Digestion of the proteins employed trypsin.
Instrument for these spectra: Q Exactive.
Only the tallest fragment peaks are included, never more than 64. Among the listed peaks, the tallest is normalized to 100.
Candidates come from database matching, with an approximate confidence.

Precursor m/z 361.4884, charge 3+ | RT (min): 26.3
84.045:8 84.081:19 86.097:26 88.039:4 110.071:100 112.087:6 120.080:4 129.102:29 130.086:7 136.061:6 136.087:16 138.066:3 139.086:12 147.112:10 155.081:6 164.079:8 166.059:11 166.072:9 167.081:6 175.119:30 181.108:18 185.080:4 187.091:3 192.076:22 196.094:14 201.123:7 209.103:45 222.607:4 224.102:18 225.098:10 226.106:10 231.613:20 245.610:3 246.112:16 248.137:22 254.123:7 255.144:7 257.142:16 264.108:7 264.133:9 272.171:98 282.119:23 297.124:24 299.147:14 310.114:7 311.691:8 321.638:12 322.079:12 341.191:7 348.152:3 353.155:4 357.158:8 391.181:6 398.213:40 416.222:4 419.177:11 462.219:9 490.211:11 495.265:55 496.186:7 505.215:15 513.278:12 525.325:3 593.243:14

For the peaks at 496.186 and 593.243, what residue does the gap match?
Measured gap 97.057 versus residue mass 97.053: a match to proline (P).

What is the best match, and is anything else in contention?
{"AHSGHPGS(+79.97)PR": "near certain, 99%"}

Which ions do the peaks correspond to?
110.07,immonium H
112.09,immonium R-17
155.08,internal PG
175.12,y1
181.11,a2
209.10,b2
225.10,internal HS
245.61,b5^2
248.14,y5-98^2
255.14,y2-17
264.11,internal HSG-18
272.17,y2
282.12,internal HSG
297.12,y5^2
322.08,internal PGS(+79.97)
341.19,y3-98
353.16,b4
357.16,b8-98^2
398.21,y4-98
419.18,internal HSGH
462.22,a5
490.21,b5
495.27,y5-98
496.19,y4
593.24,y5